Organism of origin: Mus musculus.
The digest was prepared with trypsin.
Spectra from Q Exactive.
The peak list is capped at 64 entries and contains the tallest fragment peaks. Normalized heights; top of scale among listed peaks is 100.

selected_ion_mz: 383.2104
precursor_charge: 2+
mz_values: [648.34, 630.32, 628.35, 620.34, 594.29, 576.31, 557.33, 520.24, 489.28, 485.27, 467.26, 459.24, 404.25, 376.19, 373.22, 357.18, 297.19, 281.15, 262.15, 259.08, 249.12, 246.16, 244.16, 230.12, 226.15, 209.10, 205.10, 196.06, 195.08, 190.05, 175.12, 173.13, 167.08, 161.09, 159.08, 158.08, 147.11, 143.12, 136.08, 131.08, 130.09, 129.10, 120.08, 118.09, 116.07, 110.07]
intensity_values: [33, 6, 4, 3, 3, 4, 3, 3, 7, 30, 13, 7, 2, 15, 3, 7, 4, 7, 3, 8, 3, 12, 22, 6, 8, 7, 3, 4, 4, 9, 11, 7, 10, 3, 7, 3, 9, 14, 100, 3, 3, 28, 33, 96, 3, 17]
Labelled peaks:
  118.09 y1
  281.15 y2
  226.15 b2
  297.19 b3
  485.27 b5
  648.34 b6
  467.26 b5-18
  630.32 b6-18
  620.34 a6
  357.18 internal PATS
  136.08 imm. Y
Possible peptides:
1. KPATSYV (85%)
Modifications: none; Elemental formula: C35H56N8O11; Monoisotopic mass: 764.4069 Da; Precursor error: -0.8 ppm; Bonds covered: 4 of 6; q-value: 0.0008; Taxon: Mus musculus; Termini: one end was not made by the enzyme; Stretches of unproven order: K1-P2, T4-S5